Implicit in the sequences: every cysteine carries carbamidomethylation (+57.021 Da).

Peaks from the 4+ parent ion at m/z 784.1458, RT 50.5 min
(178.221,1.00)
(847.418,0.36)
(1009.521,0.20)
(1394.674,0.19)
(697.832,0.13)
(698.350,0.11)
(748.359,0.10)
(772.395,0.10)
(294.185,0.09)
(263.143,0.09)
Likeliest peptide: VK[GG]SSQQPAASTQLPTTPSSNPSGLNQHTR
Assignment confidence: low
Measured neutral mass: 3132.554 Da
Identified fragments: 697.832 = y13^2+; 748.359 = y14^2+; 772.395 = b6; 847.418 = y16^2+; 1009.521 = y9; 1394.674 = y13

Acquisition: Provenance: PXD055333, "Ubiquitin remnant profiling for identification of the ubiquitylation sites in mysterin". The sample was taken from Homo sapiens. The sample: strain: HEK293T; material: cells; genotype: mysterin RING finger and ATPase mutant (H4014N/K2426A/K2775A) overexpression; extract: K-ε-GG ubiquitin remnant peptide enrichment. Proteolysis was carried out with trypsin. Instrument: Orbitrap Fusion Lumos (fragmentation by HCD).